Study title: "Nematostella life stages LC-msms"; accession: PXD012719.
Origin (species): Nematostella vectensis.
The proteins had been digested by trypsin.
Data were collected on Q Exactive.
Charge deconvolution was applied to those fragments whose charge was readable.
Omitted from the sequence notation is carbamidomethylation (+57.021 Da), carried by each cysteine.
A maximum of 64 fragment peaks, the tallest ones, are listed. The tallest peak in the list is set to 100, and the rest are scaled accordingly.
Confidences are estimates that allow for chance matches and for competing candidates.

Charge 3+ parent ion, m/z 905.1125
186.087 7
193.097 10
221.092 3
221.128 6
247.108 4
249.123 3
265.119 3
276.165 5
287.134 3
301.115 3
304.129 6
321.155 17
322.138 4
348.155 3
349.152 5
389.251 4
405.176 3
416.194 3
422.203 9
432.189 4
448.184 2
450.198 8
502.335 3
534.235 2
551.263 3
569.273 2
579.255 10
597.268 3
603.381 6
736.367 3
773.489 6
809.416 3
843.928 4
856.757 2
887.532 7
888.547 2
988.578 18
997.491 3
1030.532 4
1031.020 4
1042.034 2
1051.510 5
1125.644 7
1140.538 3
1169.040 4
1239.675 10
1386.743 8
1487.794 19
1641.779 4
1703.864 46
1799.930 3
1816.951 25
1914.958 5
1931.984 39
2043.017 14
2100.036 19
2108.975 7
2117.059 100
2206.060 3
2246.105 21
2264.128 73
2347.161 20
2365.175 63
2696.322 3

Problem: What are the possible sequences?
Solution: GAGYTFGQDISETFNHTNGLTLITR (firm, 99%)

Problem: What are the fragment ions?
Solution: y19 (2117.059); y20 (2264.128); y21 (2365.175); y15 (1703.864); y17 (1931.984); y16 (1816.951); y20-H2O (2246.105); y21-H2O (2347.161); y19-NH3 (2100.036); y13 (1487.794); y9 (988.578); a4 (321.155); y18-NH3 (2043.017); GY-CO internal (193.097); y11 (1239.675); b6-H2O (579.255); a5 (422.203); b5 (450.198); y12 (1386.743); b3 (186.087); y8 (887.532); y10 (1125.644); TF-CO internal (221.128); y5 (603.381); GYT-H2O internal (304.129); y7 (773.489); y17-NH3 (1914.958); y2 (276.165); b4 (349.152); y18²⁺ (1030.532); b5-H2O (432.189); y15-NH3²⁺ (843.928); GYT internal (322.138); y3 (389.251); YT-H2O internal (247.108); YT internal (265.119); GQD internal (301.115); y16-NH3 (1799.930); b6 (597.268); y4 (502.335); TF internal (249.123); GY internal (221.092); a6 (569.273); FGQD internal (448.184)

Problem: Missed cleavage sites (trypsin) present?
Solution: None present.